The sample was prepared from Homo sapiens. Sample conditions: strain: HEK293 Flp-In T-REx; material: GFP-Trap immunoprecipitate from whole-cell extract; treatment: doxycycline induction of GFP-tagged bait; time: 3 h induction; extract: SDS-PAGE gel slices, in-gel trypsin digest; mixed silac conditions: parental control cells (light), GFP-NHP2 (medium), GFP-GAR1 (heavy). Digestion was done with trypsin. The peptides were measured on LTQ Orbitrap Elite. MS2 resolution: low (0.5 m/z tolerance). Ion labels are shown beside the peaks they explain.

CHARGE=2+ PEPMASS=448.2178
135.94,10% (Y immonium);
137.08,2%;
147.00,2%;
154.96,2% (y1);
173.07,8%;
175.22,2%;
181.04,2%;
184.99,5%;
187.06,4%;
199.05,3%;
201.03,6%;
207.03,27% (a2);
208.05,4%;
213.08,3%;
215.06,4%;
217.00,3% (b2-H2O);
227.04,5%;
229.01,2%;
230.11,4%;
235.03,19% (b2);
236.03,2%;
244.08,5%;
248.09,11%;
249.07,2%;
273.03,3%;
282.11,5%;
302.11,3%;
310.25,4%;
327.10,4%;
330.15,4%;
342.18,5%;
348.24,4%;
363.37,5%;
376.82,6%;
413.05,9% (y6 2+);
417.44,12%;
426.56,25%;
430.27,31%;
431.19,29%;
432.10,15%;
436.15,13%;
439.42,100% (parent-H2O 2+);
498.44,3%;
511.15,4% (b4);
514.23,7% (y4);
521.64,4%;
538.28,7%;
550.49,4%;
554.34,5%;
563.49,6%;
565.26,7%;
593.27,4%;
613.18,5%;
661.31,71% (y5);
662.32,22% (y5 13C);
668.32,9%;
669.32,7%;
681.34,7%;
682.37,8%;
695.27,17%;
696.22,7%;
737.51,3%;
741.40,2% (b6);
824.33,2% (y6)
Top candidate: AYFETEK[Label:13C(6)15N(2)]
Posterior probability: 95%
Could also be: none in contention
Modified residues: a heavy SILAC label on K7
Formula: C35[13C]6H58N6[15N]2O14
Calculated mass: 894.4214 Da
Precursor mass error: -0.4 ppm
Share of listed intensity explained: 44%
Backbone bonds with an ion: 5 of 6
Protein match: Eukaryotic peptide chain release factor GTP-binding subunit ERF3A (GSPT1, P15170)
Protein's organism: Homo sapiens
Neutral mass: 894.421 Da
Order not fixed by the main ion series: T5-E6